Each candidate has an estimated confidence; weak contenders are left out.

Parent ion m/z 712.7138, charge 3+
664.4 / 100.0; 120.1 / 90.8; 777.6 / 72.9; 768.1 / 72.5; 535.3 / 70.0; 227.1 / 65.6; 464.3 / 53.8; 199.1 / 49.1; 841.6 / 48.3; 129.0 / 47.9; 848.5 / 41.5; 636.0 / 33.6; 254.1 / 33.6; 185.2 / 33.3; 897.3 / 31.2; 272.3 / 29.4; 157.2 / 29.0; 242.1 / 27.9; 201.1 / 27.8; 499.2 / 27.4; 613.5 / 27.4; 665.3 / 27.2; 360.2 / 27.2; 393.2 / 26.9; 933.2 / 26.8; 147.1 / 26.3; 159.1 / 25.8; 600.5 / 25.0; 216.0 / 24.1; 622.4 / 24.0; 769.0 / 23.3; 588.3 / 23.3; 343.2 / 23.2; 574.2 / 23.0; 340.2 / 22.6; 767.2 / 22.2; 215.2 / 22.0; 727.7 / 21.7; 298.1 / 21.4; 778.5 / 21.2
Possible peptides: {"GTIAGFGAHSYLLALEAAARF": "confident"}
PTMs: none
Calculated mass: 2135.1164 Da
Mass error: +1.5 ppm
Intensity explained: 51%
Bonds covered: 11 of 20
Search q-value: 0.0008
Peak labels:
664.4 / 100.0 "y6"; 120.1 / 90.8 "immonium F"; 777.6 / 72.9 "y7"; 768.1 / 72.5 "none"; 535.3 / 70.0 "y5"; 227.1 / 65.6 "none"; 464.3 / 53.8 "y4"; 199.1 / 49.1 "none"; 841.6 / 48.3 "none"; 129.0 / 47.9 "none"; 848.5 / 41.5 "y8"; 636.0 / 33.6 "b13-H2O^2+"; 254.1 / 33.6 "none"; 185.2 / 33.3 "none"; 897.3 / 31.2 "y17^2+"; 272.3 / 29.4 "b3"; 157.2 / 29.0 "none"; 242.1 / 27.9 "none"; 201.1 / 27.8 "none"; 499.2 / 27.4 "none"; 613.5 / 27.4 "none"; 665.3 / 27.2 "y6 M+1"; 360.2 / 27.2 "none"; 393.2 / 26.9 "y3"; 933.2 / 26.8 "y18^2+"; 147.1 / 26.3 "none"; 159.1 / 25.8 "b2"; 600.5 / 25.0 "none"; 216.0 / 24.1 "none"; 622.4 / 24.0 "y18^3+"; 769.0 / 23.3 "none"; 588.3 / 23.3 "b12^2+"; 343.2 / 23.2 "b4"; 574.2 / 23.0 "none"; 340.2 / 22.6 "none"; 767.2 / 22.2 "y14^2+"; 215.2 / 22.0 "none"; 727.7 / 21.7 "none"; 298.1 / 21.4 "none"; 778.5 / 21.2 "y7 M+1"

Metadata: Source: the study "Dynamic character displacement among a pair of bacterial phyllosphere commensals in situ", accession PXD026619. Organisms in this study: Rhizobium sp. Leaf68 and Sphingomonas sp. Leaf257. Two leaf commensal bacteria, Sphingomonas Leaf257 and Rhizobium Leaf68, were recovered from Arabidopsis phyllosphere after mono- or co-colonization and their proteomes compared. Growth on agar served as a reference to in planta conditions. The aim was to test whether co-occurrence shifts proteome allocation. The proteins underwent trypsin digestion. For these measurements the instrument was Orbitrap Fusion and fragmentation was done by HCD. Low-resolution MS/MS; allow 0.5 m/z on fragment masses.